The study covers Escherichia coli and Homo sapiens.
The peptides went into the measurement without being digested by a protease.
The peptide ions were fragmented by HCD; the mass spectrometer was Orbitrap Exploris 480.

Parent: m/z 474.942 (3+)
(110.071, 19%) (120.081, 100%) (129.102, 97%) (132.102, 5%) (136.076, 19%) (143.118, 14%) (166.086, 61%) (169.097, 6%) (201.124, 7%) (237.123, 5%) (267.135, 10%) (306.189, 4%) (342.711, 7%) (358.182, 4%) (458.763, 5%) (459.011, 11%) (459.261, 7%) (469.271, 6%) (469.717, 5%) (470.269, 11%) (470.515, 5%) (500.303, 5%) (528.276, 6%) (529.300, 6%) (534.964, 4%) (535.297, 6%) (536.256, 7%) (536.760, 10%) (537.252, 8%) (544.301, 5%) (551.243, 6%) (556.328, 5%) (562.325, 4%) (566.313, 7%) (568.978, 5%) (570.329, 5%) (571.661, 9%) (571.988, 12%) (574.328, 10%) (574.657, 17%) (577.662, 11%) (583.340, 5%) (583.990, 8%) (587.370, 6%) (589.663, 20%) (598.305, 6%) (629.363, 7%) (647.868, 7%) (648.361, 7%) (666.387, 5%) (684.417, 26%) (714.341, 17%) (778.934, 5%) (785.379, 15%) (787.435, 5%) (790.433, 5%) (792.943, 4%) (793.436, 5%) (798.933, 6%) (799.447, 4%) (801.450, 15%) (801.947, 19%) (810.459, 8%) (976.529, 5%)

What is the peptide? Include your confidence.
KKGWKEGTKITF
Confidence in the match: 99%

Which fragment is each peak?
166.086,y1
267.135,y2
666.387,y6
647.868,y11++
129.102,b2++
500.303,b4
629.363,b11++
648.361,y6-H2O
306.189,b5-NH3++
570.329,b10-NH3++
469.271,precursor-NH3+++
120.081,imm. F